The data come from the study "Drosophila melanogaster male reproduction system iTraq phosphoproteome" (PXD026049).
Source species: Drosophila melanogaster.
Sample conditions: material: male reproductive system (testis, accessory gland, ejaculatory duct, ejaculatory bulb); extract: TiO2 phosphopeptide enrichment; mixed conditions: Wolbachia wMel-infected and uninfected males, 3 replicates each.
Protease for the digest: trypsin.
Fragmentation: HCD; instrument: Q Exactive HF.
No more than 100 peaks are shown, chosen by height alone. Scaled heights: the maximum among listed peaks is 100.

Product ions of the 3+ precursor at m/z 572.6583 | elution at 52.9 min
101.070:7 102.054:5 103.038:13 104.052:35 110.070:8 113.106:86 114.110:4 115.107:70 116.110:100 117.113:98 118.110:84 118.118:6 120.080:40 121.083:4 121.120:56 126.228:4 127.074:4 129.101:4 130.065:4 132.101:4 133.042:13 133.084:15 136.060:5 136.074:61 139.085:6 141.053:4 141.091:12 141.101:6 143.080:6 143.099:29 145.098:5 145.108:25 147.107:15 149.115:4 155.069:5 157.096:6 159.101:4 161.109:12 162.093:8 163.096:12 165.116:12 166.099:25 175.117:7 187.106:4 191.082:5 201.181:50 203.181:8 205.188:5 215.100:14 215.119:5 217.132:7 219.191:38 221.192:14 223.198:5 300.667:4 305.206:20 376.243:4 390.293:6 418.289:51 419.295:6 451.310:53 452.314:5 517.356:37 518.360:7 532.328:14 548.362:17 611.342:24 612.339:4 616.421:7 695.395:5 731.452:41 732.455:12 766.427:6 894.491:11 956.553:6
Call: [+304.2054]-LVVDVGSMC[+57.0215]K[+304.2054] 98%
Precursor error: -2.4 ppm; Bonds covered: 6 of 9; Protein match: Cytosol aminopeptidase (S-Lap3, Q961W5); Measured neutral mass: 1714.953 Da
Peaks accounted for: 116.11 reporter; 117.11 reporter; 113.11 reporter; 118.11 reporter; 115.11 reporter; 121.12 reporter; 451.31 y1; 418.29 b1; 731.45 b4; 517.36 b2; 104.05 imm. M; 611.34 y2; 305.21 whole tag; 133.04 imm. C(cam); 732.46 b4 isotope; 616.42 b3; 518.36 b2 isotope; 956.55 b7-H2O; 419.30 b1 isotope; 390.29 a1; 118.12 reporter; 452.31 y1 isotope; 612.34 y2 isotope; 114.11 reporter